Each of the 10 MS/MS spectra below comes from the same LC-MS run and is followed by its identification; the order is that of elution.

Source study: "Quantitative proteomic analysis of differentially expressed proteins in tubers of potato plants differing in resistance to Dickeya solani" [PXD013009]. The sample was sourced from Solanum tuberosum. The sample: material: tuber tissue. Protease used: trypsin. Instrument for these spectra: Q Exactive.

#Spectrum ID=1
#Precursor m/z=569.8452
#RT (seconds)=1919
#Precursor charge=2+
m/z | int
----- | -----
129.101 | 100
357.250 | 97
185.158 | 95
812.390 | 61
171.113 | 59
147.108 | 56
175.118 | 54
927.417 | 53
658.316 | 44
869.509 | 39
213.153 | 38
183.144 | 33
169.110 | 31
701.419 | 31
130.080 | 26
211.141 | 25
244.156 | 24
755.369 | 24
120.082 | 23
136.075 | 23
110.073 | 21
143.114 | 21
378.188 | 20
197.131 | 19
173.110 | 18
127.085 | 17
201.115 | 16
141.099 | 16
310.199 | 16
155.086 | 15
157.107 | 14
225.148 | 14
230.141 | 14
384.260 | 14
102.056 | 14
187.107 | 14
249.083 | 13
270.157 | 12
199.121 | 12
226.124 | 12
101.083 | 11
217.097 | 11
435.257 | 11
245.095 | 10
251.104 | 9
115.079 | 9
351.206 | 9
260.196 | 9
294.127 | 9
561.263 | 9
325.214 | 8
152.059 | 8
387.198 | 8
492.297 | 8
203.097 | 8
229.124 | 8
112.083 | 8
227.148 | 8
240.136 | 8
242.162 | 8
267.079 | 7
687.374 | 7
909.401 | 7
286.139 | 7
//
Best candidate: VAVPAPVKETK (probable)
Peak annotations: 102.06 [immonium E] | 129.10 [y1-H2O] | 171.11 [b2] | 435.26 [y8²⁺] | 701.42 [y6] | 869.51 [y8]

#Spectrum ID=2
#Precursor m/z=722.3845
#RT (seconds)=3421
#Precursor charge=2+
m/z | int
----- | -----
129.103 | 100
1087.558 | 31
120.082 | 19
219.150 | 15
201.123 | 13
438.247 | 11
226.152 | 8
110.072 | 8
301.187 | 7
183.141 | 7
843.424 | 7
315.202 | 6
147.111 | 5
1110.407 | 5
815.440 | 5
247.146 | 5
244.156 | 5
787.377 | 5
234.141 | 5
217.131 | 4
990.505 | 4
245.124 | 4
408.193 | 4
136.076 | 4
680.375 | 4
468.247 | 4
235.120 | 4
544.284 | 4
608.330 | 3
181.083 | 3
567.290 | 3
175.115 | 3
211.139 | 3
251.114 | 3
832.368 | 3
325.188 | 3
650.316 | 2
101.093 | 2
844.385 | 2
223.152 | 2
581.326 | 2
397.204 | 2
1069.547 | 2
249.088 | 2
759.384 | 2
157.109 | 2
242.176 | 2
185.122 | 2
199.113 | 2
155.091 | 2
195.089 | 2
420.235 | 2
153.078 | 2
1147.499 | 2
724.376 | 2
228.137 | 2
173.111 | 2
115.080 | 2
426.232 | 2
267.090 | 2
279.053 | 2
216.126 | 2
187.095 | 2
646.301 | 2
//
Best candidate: DIKPFYLEHGPK (secure)
Peak annotations: 110.07 [immonium H] | 120.08 [immonium F] | 129.10 [y1-H2O] | 136.08 [immonium Y] | 147.11 [y1] | 201.12 [a2] | 301.19 [y3] | 408.19 [internal PFY] | 420.24 [y4-H2O] | 438.25 [y4] | 544.28 [y9²⁺] | 567.29 [y5] | 608.33 [y10²⁺] | 650.32 [internal PFYLE] | 680.38 [y6] | 787.38 [internal PFYLEH] | 990.51 [y8] | 1069.55 [y9-H2O] | 1087.56 [y9]

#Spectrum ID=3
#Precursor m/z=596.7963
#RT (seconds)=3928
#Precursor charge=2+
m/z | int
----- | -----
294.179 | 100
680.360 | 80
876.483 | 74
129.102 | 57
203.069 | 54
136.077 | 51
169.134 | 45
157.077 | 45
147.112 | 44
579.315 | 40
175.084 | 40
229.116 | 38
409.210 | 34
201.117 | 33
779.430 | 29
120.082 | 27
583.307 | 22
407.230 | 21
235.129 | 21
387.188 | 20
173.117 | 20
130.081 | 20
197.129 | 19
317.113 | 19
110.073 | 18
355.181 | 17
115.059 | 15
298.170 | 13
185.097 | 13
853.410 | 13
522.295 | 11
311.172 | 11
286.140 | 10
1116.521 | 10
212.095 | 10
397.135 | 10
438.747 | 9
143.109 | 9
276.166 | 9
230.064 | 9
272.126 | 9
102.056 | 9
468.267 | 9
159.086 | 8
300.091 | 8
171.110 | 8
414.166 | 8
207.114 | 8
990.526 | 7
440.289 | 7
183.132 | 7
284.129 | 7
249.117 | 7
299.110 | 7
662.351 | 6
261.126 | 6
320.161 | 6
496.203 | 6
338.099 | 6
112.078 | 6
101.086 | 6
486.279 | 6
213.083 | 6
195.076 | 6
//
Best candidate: SDNPVTGIDFK (secure)
Peak annotations: 120.08 [immonium F] | 129.10 [y1-H2O] | 147.11 [y1] | 169.13 [internal PV-CO] | 197.13 [internal PV] | 203.07 [b2] | 229.12 [internal ID] | 286.14 [internal GID] | 294.18 [y2] | 311.17 [internal NPV] | 317.11 [b3] | 387.19 [internal TGID] | 397.14 [b4-NH3] | 409.21 [y3] | 414.17 [b4] | 438.75 [y8²⁺] | 496.20 [b5-NH3] | 522.30 [y4] | 579.32 [y5] | 583.31 [internal PVTGID] | 662.35 [y6-H2O] | 680.36 [y6] | 779.43 [y7] | 876.48 [y8] | 990.53 [y9]

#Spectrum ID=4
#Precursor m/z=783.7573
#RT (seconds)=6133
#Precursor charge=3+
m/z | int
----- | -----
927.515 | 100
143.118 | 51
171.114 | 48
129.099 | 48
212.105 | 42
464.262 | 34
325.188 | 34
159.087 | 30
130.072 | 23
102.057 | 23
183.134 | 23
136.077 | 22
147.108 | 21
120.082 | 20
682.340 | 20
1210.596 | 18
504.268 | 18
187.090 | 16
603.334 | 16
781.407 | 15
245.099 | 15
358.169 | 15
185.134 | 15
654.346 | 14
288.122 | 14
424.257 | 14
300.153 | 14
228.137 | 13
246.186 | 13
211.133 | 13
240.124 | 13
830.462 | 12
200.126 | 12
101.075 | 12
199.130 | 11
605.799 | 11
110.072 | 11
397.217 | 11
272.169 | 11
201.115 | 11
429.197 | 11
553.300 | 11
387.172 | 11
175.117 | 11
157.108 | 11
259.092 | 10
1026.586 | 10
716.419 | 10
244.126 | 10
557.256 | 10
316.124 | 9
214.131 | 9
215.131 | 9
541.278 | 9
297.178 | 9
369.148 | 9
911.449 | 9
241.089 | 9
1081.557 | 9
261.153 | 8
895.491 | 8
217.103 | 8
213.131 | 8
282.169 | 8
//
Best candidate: AVEEQKPIADELVPNIVEEVK (secure)
Peak annotations: 143.12 [a2] | 171.11 [b2] | 244.13 [y4-NH3²⁺] | 300.15 [b3] | 325.19 [internal PNI] | 424.26 [internal LVPN] | 429.20 [b4] | 464.26 [y8²⁺] | 504.27 [y4] | 541.28 [b10²⁺] | 553.30 [internal PNIVE] | 557.26 [b5] | 603.33 [y5] | 605.80 [b11²⁺] | 682.34 [internal PNIVEE] | 716.42 [y6] | 830.46 [y7] | 895.49 [b8] | 927.52 [y8] | 1026.59 [y9] | 1081.56 [b10] | 1210.60 [b11]

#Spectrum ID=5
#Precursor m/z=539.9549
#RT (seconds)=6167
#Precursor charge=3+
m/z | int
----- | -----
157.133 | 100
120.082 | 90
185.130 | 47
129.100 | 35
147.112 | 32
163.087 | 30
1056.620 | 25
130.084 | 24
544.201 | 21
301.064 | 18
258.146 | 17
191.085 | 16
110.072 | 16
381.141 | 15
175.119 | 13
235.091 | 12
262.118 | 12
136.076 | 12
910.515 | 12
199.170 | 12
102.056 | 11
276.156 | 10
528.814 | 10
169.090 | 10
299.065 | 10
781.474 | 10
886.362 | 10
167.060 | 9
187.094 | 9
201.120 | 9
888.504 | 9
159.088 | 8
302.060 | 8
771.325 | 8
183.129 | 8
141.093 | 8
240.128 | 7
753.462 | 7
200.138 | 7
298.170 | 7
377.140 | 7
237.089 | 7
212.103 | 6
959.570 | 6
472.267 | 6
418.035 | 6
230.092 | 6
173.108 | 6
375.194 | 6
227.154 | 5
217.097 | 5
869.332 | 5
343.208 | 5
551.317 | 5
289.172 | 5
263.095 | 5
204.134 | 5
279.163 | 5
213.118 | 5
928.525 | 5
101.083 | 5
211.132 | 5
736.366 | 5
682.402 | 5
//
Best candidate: ALLC(mmts)DPAFRPLVEK (probable)
Peak annotations: 102.06 [immonium E] | 120.08 [immonium F] | 147.11 [y1] | 157.13 [a2] | 185.13 [b2] | 258.15 [y2-H2O] | 276.16 [y2] | 472.27 [internal PAFR] | 528.81 [y9²⁺] | 682.40 [internal PAFRPL] | 736.37 [b13²⁺] | 959.57 [y8] | 1056.62 [y9]

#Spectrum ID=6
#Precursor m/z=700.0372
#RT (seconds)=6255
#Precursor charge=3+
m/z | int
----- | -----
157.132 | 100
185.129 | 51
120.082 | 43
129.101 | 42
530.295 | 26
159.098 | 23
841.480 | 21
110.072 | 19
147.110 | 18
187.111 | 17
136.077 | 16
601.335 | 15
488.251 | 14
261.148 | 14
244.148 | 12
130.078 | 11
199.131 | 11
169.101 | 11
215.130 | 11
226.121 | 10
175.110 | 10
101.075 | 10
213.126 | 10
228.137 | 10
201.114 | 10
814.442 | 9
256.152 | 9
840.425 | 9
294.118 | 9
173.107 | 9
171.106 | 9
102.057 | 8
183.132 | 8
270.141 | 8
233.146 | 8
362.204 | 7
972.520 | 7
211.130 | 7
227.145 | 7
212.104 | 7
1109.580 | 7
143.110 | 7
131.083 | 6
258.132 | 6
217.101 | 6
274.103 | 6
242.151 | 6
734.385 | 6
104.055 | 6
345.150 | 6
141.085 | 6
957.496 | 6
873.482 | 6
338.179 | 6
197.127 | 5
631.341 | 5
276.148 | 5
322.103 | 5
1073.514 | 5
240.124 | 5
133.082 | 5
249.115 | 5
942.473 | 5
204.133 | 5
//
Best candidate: AIASADFISLHMPLTPATNK (probable)
Peak annotations: 110.07 [immonium H] | 120.08 [immonium F] | 129.10 [y1-H2O] | 131.08 [y2²⁺] | 157.13 [a2] | 185.13 [b2] | 274.10 [internal SAD] | 362.20 [y3] | 530.30 [y5] | 631.34 [y6] | 734.39 [b14²⁺] | 841.48 [y8] | 957.50 [y18²⁺] | 972.52 [y9] | 1109.58 [y10]

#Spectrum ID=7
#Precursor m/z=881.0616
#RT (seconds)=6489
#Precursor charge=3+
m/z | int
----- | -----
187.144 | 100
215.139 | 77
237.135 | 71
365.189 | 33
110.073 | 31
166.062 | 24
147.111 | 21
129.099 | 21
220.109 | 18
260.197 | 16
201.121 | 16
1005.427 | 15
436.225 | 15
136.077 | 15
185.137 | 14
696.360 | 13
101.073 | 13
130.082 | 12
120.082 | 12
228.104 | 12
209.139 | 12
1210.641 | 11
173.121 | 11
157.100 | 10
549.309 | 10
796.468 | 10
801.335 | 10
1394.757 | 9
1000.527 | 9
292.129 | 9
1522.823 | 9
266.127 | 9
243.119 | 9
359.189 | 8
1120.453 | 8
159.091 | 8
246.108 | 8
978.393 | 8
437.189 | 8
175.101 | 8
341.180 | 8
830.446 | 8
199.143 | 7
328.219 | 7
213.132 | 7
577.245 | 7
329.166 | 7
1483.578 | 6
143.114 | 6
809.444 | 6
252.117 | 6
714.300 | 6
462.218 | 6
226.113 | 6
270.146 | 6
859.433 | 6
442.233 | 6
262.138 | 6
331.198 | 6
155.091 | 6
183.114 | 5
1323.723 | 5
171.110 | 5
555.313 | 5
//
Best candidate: TLISSAITNQETC(mmts)LDGFSHDEADK (secure)
Peak annotations: 110.07 [immonium H] | 120.08 [immonium F] | 147.11 [y1] | 187.14 [a2] | 215.14 [b2] | 246.11 [internal SSA] | 262.14 [y2] | 292.13 [internal GFS] | 328.22 [b3] | 359.19 [internal ISSA] | 462.22 [y4] | 555.31 [b6-H2O] | 577.25 [y5] | 714.30 [y6] | 801.34 [y7] | 978.39 [y17²⁺] | 1005.43 [y9] | 1120.45 [y10] | 1483.58 [y13]

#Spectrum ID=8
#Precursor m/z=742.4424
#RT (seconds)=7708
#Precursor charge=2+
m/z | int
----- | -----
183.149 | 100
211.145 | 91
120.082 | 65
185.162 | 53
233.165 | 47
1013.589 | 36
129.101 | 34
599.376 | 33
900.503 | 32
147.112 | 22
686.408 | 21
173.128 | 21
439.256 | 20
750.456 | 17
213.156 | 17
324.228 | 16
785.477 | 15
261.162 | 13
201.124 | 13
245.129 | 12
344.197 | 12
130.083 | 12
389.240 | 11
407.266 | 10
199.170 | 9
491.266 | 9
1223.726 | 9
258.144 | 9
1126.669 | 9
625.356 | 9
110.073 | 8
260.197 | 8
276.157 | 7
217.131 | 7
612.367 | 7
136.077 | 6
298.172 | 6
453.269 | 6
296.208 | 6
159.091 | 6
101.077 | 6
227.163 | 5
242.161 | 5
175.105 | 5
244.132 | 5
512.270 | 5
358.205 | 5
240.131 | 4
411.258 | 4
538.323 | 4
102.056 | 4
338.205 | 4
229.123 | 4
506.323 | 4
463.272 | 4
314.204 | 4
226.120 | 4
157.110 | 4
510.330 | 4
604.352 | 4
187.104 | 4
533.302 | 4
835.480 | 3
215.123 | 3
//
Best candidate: FIPLIDVSPLLEK (secure)
Peak annotations: 102.06 [immonium E] | 120.08 [immonium F] | 129.10 [y1-H2O] | 147.11 [y1] | 233.17 [a2] | 258.14 [y2-H2O] | 261.16 [b2] | 276.16 [y2] | 324.23 [internal IPL] | 389.24 [y3] | 411.26 [internal SPLL] | 439.26 [internal PLID] | 453.27 [internal PLLE] | 538.32 [internal PLIDV] | 599.38 [y5] | 612.37 [y11²⁺] | 625.36 [internal PLIDVS] | 686.41 [y6] | 785.48 [y7] | 900.50 [y8] | 1013.59 [y9] | 1126.67 [y10] | 1223.73 [y11]

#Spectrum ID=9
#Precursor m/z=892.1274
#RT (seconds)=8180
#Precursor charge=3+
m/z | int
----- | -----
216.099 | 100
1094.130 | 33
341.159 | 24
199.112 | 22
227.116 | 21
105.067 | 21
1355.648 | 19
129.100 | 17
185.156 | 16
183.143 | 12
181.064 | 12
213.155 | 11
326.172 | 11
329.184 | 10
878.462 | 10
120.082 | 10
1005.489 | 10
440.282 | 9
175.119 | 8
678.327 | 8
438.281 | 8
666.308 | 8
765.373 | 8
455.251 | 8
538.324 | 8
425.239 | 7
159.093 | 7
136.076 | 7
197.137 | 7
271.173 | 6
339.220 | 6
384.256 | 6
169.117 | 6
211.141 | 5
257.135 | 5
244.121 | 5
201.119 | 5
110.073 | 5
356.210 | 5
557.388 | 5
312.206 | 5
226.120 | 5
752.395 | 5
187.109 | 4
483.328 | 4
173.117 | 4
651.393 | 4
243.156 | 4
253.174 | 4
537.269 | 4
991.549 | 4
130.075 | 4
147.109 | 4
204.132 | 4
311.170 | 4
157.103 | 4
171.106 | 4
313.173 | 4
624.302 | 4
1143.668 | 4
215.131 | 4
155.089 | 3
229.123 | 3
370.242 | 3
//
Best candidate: SQIPENPVEVLIPEVYDKFSGEGK (probable)
Peak annotations: 120.08 [immonium F] | 136.08 [immonium Y] | 187.11 [y2-NH3] | 204.13 [y2] | 216.10 [b2] | 311.17 [b3-H2O] | 326.17 [internal PVE] | 329.18 [b3] | 425.24 [internal PVEV] | 537.27 [b5-H2O] | 538.32 [internal PVEVL] | 624.30 [y6] | 666.31 [internal PENPVE] | 678.33 [y12²⁺] | 752.40 [y7] | 1355.65 [y12]

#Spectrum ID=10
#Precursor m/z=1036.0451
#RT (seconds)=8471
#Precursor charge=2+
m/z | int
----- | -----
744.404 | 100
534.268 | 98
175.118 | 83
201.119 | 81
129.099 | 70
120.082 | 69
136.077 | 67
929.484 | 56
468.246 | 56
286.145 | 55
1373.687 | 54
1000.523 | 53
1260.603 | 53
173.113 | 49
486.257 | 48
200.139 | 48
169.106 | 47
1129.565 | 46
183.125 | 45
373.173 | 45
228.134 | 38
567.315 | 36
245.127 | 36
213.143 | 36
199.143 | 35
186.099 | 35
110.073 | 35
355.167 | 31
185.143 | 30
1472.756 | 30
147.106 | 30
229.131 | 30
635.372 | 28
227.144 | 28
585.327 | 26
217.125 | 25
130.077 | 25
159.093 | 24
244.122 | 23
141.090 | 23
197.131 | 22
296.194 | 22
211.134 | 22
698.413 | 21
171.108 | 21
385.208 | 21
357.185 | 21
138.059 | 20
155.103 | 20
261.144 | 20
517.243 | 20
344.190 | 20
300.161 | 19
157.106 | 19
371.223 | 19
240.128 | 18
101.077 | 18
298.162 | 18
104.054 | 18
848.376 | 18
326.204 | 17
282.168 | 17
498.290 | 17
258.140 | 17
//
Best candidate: ISLGDIVLMEAGQPLPFDR (secure)
Peak annotations: 104.05 [immonium M] | 120.08 [immonium F] | 175.12 [y1] | 296.19 [b3-H2O] | 373.17 [internal SLGD] | 385.21 [internal GDIV] | 468.25 [b5-H2O] | 486.26 [b5] | 517.24 [y4-NH3] | 534.27 [y4] | 698.41 [b7] | 744.40 [y6] | 929.48 [y8] | 1000.52 [y9] | 1129.57 [y10] | 1260.60 [y11] | 1373.69 [y12] | 1472.76 [y13]